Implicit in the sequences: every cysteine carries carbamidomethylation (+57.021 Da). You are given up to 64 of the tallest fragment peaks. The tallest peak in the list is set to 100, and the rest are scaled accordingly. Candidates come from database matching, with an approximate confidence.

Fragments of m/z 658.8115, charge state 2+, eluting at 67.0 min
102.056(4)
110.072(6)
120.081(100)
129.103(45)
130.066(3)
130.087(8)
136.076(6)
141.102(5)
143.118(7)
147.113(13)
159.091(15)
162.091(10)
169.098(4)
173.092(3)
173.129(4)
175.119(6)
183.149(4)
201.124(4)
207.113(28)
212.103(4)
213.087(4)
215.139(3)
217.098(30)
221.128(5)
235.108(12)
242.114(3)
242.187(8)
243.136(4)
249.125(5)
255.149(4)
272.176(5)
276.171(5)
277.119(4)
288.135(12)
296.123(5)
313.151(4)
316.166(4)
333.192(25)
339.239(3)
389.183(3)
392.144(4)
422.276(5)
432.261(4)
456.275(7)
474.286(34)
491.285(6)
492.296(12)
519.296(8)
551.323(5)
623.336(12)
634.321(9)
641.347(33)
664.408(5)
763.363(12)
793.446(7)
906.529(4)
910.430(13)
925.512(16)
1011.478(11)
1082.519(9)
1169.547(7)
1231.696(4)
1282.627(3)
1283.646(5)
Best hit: FSATFEDSVWK
Match confidence: 0.99
Calculated monoisotopic mass: 1315.6085 Da | Observed mass: 1315.608 Da | Order not shown by the fragments: none
Fragment ions: y1 +K at 147.113, y2 +W at 333.192, y3 +V at 432.261, y4 +S at 519.296, y5 +D at 634.321, y6 +E at 763.363, y7 +F at 910.430, y8 +T at 1011.478, y9 +A at 1082.519, y10 +S at 1169.547, b2 +FS at 235.108, y1-H2O at 129.103, y1-NH3 at 130.087, y2-NH3 at 316.166, b2-H2O at 217.098, b3-H2O at 288.135, b4-H2O at 389.183, a2 at 207.113, AT internal at 173.092, TF-CO internal at 221.128, TF internal at 249.125, FE internal at 277.119, FED internal at 392.144, imm E at 102.056, imm F at 120.081, imm W at 159.091

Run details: The sample material stems from Homo sapiens. Conditions of this sample: material: liver tissue; method: LC-MS/MS, Q Exactive HF. Tandem mass spectra were obtained by HCD.